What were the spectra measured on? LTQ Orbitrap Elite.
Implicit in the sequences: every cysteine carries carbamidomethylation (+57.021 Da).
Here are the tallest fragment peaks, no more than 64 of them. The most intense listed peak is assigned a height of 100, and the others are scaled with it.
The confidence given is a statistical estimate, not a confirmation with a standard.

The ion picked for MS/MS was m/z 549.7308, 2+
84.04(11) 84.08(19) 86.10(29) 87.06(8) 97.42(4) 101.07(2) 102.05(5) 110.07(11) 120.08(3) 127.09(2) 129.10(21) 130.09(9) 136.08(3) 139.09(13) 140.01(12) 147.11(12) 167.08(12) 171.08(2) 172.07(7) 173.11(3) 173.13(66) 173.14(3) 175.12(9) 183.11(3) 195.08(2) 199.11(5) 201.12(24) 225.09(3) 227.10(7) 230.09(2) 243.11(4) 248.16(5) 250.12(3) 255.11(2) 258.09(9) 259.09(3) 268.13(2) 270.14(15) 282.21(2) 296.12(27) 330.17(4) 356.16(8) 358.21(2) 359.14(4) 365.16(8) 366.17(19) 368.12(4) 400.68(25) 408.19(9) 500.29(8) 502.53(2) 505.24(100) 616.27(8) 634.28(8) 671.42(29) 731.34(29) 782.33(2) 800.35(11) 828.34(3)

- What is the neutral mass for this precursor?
  1097.447 Da, calculated as (m/z − 1.00728) × 2.

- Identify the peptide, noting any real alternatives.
  SLS[Phospho]PEPCTK, probability 99%

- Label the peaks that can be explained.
  imm(E-H2O) at 84.04; imm(K-NH3) at 84.08; imm(L/I) at 86.10; imm(E) at 102.05; y1-H2O at 129.10; y1-NH3 at 130.09; y1 at 147.11; a2 at 173.13; b2-H2O at 183.11; int. PE-CO at 199.11; b2 at 201.12; int. PE at 227.10; int. PC-CO at 230.09; y2 at 248.16; int. PC at 258.09; int. PC isotope at 259.09; b3-H3PO4 at 270.14; int. PCT at 359.14; y6^2 at 366.17; b3 at 368.12; y7-H3PO4^2 at 400.68; y3 at 408.19; y4 at 505.24; y5-H2O at 616.27; y5 at 634.28; y6 at 731.34; y7-H3PO4 at 800.35

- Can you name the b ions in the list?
  b2 and b3.